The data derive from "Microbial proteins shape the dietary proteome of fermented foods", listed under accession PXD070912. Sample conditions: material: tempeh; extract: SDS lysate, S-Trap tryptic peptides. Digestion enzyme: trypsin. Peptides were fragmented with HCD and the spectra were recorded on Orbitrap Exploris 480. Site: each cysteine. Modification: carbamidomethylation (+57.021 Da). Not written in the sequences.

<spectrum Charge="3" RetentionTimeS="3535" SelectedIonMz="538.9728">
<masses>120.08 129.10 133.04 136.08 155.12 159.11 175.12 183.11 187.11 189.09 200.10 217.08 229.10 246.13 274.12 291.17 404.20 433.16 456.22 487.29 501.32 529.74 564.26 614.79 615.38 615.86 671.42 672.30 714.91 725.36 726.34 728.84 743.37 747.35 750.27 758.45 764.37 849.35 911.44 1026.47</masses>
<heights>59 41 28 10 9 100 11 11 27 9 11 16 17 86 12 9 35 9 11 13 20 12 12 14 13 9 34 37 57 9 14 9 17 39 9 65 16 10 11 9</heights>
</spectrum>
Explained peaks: y3 +SGK (291.17), y5 +PV (487.29), y14^2 (714.91), b2 +SV (187.11), y1-18 (129.10), a2 (159.11)
Putative peptide: SVAQSLTEKLAPVSGK
Confidence: strong
Modifications: none; Theoretical neutral mass: 1613.8988 Da; Error: -1.4 ppm; Matched intensity: 26%; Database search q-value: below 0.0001; Order not shown by the fragments: S1-V2, A3-A11, P12-V13, S14-K16